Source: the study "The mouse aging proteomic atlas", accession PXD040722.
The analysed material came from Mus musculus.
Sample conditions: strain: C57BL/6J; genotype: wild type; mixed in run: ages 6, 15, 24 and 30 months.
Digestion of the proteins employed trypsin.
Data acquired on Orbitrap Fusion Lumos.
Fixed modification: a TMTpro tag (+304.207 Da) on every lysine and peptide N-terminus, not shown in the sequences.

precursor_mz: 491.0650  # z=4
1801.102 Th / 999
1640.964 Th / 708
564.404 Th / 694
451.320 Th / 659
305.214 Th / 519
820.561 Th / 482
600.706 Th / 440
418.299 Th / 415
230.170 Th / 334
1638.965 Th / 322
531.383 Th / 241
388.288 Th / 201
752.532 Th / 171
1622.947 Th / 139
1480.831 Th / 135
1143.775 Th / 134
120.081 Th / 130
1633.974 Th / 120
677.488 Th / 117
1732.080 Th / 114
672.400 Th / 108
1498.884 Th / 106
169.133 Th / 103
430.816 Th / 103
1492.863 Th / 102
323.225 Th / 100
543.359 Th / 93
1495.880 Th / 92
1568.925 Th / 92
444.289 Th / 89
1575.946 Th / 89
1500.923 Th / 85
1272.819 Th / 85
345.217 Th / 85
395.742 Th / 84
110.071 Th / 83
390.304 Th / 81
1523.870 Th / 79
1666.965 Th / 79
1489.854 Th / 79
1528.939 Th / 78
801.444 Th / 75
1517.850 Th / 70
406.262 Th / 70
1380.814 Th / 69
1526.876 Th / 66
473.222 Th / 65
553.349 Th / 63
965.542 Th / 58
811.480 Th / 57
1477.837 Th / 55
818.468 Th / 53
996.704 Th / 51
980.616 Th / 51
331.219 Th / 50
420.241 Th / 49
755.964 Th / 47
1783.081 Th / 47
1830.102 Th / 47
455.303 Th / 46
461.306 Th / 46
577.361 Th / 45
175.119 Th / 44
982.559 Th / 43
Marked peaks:
ion	m/z
y1	451.320
y2	564.404
y3	996.704
y4	1143.775
y5	1272.819
y7	1500.923
b3++	345.217
b4	818.468
b5	965.542
b7++	755.964
b2-NH3	543.359
b3-NH3	672.400
b4-NH3	801.444
b6-NH3	1380.814
F immonium	120.081
whole tag	305.214
Assignment: RVEEFKLK
Estimated probability: 0.99
Mods: only the fixed ones; Chemical formula: C72[13C]21H156N16[15N]6O22; Precursor neutral mass: 1960.231 Da; Residues whose order the peaks leave open: V2-E3